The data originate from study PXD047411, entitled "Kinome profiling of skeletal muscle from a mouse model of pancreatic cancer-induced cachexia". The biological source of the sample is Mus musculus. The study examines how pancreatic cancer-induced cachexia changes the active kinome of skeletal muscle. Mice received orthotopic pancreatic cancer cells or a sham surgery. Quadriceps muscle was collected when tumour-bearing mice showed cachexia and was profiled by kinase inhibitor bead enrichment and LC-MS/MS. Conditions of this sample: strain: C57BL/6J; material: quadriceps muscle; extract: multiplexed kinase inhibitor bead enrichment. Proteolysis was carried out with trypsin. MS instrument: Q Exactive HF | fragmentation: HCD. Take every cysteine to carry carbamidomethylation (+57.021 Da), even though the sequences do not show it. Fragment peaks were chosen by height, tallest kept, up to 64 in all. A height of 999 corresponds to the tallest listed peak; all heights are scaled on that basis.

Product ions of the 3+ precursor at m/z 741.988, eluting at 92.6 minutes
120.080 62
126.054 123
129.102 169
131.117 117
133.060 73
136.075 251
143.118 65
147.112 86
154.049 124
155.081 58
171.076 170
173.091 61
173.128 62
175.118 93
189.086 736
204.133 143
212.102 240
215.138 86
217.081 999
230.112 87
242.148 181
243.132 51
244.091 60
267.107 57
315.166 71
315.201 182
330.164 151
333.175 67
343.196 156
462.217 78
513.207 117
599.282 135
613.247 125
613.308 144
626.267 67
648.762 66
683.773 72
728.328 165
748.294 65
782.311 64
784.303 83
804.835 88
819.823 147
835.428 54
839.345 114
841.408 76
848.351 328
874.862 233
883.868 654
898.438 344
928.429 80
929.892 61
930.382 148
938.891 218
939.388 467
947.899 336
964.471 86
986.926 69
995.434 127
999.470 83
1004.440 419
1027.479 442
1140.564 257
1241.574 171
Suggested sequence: SELQASLEEAEASLEHEEGK, carrying a calcium ion in place of two protons (+37.947 Da) at an undetermined site
Reliability: strong, 90%
Source protein: Myosin-4 (Myh4, Q5SX39); Location: 1542-1561; Species: Mus musculus; Observed mass: 2222.942 Da
Fragment assignments: 129.102 y1-H2O, 147.112 y1, 189.086 a2, 204.133 y2, 215.138 internal-EL-CO, 217.081 b2, 242.148 internal-LQ, 243.132 internal-EL, 267.107 internal-EH, 315.166 y3-H2O, 330.164 b3, 333.175 y3, 462.217 y4, 599.282 y5, 683.773 y12^2+, 748.294 y13^2+, 804.835 y14^2+, 839.345 y15-H2O^2+, 841.408 y7, 848.351 y15^2+, 874.862 y16-H2O^2+, 883.868 y16^2+, 928.429 y8, 938.891 y17-H2O^2+, 939.388 y17-NH3^2+, 947.899 y17^2+, 995.434 y18-H2O^2+, 999.470 y9, 1004.440 y18^2+